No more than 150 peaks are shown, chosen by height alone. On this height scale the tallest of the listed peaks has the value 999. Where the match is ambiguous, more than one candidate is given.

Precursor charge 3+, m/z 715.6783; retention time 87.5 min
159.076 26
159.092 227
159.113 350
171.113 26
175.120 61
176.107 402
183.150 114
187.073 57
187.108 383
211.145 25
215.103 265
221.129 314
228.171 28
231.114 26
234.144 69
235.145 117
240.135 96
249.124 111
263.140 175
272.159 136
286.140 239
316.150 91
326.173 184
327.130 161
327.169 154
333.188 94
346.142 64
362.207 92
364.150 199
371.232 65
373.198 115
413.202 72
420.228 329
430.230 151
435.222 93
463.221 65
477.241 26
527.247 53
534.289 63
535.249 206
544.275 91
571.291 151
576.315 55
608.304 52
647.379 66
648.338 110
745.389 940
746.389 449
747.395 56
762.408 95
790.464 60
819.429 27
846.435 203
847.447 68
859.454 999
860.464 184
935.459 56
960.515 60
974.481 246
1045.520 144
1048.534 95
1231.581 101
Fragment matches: imm(W) at 159.092, a2 at 221.129, b2-H2O at 231.114, b2 at 249.124, int. TDV at 316.150, int. PLD at 326.173, y2 at 333.188, b3-H2O at 346.142, b3 at 364.150, y6(2+) at 373.198, int. PLDS at 413.202, y3 at 420.228, a4 at 435.222, b4 at 463.221, y4 at 535.249, b5-H2O at 544.275, y5 at 648.338, y6 at 745.389, y6+i at 746.389, y6+2i at 747.395, b7 at 819.429, y7 at 846.435
Best hit: FTDVVKEFDSMTPLDSWK
Reliability: 99%
Modifications: none | Chemical formula: C98H145N21O31S | Calculated monoisotopic mass: 2144.0136 Da | Residues whose order the peaks leave open: F1-T2, V5-E7, F8-M11, W17-K18

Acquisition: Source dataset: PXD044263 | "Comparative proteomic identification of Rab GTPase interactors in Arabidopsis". Sample: Arabidopsis thaliana. Digestion of the proteins employed trypsin. Instrument: Q Exactive.